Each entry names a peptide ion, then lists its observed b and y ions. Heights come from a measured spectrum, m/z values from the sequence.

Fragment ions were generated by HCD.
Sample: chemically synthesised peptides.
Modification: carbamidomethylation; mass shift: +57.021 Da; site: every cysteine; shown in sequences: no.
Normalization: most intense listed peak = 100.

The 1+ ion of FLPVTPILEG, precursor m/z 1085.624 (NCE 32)
205.082 <3> = y_2, 261.160 <21> = b_2, 318.166 <32> = y_3, 358.213 <21> = b_3, 457.281 <6> = b_4, 528.303 <100> = y_5,
558.329 <13> = b_5, 629.350 <26> = y_6, 655.381 <6> = b_6, 768.465 <8> = b_7, 825.472 <21> = y_8

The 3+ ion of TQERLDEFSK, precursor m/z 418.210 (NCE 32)
147.113 <74> = y_1, 230.114 <21> = b_2, 234.145 <100> = y_2, 372.188 <2> = b_6++, 381.213 <35> = y_3, 436.709 <2> = b_7++,
447.738 <20> = y_7++, 510.256 <29> = y_4, 512.259 <97> = y_8++, 515.257 <14> = b_4, 576.288 <53> = y_9++, 738.367 <7> = y_6,
743.368 <11> = b_6, 872.411 <16> = b_7, 1023.511 <6> = y_8

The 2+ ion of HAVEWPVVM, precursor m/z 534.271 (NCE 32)
150.058 <32> = y_1, 209.103 <10> = b_2, 249.127 <40> = y_2, 308.172 <9> = b_3, 312.150 <9> = b_5++, 360.677 <22> = b_6++,
437.214 <24> = b_4, 445.248 <2> = y_4, 623.294 <100> = b_5, 720.346 <10> = b_6, 819.415 <55> = b_7, 918.483 <6> = b_8